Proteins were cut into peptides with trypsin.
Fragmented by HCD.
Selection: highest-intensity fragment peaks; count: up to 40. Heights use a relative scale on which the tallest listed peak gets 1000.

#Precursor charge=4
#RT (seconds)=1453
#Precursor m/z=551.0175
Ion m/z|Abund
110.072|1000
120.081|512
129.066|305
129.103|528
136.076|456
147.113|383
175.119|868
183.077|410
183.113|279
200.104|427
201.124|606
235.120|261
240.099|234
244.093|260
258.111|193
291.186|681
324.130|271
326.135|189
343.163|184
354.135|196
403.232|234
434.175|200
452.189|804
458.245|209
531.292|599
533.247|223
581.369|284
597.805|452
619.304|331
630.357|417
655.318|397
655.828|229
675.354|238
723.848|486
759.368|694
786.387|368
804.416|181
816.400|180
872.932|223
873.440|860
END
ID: AQEQNLAHDSYTFDHLRR
Probability correct: 0.90
Calculated mass: 2200.0410 Da
Precursor mass error: -0.0 ppm
Explained intensity: 48%
Backbone bonds with an ion: 8 of 17
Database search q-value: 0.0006
Observed mass: 2200.041 Da
Labelled peaks: 110.072 (imm(H)), 120.081 (imm(F)), 136.076 (imm(Y)), 175.119 (y1), 183.077 (b2-NH3), 200.104 (b2), 240.099 (QE-H2O internal), 258.111 (QE internal), 291.186 (y4++), 324.130 (AHD internal), 581.369 (y4), 597.805 (y9++), 655.318 (y10++), 723.848 (y11++), 759.368 (y12++), 872.932 (y14++)